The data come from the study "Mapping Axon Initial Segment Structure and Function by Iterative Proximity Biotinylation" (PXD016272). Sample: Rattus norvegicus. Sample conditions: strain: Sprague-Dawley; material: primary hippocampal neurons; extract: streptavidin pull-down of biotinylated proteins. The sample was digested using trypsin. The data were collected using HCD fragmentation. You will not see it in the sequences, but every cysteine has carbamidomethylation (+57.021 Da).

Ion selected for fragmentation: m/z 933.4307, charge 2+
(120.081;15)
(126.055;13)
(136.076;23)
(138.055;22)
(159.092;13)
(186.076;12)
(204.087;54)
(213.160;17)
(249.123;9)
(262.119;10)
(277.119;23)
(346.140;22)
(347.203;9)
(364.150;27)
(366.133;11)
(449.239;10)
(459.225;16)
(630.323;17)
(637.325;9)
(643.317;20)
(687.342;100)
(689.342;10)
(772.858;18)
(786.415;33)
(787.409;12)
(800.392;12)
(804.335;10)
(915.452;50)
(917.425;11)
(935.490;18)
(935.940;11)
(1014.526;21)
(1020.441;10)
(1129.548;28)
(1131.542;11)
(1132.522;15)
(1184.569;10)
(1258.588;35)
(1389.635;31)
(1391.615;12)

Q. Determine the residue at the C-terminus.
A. Arginine, i.e. R.

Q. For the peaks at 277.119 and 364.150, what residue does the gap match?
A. The step is 87.031; serine (S) has residue mass 87.032 and matches it.

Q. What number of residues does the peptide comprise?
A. A total of 17 residues.

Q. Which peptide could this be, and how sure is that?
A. FESIMEDVEVGPGETAR
Chance of being right: 99%
Runners-up: none close

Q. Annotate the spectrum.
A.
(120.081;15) imm(F)
(126.055;13) unassigned
(136.076;23) unassigned
(138.055;22) unassigned
(159.092;13) unassigned
(186.076;12) unassigned
(204.087;54) unassigned
(213.160;17) unassigned
(249.123;9) a2
(262.119;10) unassigned
(277.119;23) b2
(346.140;22) b3-H2O
(347.203;9) y3
(364.150;27) b3
(366.133;11) unassigned
(449.239;10) unassigned
(459.225;16) b4-H2O
(630.323;17) y6
(637.325;9) unassigned
(643.317;20) unassigned
(687.342;100) y7
(689.342;10) unassigned
(772.858;18) unassigned
(786.415;33) y8
(787.409;12) unassigned
(800.392;12) unassigned
(804.335;10) unassigned
(915.452;50) y9
(917.425;11) unassigned
(935.490;18) unassigned
(935.940;11) unassigned
(1014.526;21) y10
(1020.441;10) unassigned
(1129.548;28) y11
(1131.542;11) unassigned
(1132.522;15) unassigned
(1184.569;10) unassigned
(1258.588;35) y12
(1389.635;31) y13
(1391.615;12) unassigned

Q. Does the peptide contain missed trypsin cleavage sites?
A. The peptide contains none.